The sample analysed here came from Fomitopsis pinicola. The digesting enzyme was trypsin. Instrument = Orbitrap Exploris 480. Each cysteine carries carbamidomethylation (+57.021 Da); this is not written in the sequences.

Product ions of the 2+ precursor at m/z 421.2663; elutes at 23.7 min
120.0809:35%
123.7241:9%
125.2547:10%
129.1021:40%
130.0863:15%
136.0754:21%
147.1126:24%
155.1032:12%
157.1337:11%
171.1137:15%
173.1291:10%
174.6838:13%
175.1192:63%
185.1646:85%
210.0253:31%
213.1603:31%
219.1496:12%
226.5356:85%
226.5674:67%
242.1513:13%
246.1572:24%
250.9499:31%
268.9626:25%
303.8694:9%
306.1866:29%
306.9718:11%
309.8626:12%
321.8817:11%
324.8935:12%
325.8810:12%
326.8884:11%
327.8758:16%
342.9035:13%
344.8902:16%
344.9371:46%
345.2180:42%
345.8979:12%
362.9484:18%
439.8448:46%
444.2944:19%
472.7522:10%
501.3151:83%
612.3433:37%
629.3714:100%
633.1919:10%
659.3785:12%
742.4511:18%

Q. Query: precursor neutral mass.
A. The neutral mass is 840.518 Da, from (m/z − 1.00728) × 2.

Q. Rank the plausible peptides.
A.
1) VLQGVVAR (confident)

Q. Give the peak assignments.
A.
175.1192  y1
185.1646  a2
213.1603  b2
246.1572  y2
345.2180  y3
444.2944  y4
501.3151  y5
612.3433  y6-NH3
629.3714  y6
742.4511  y7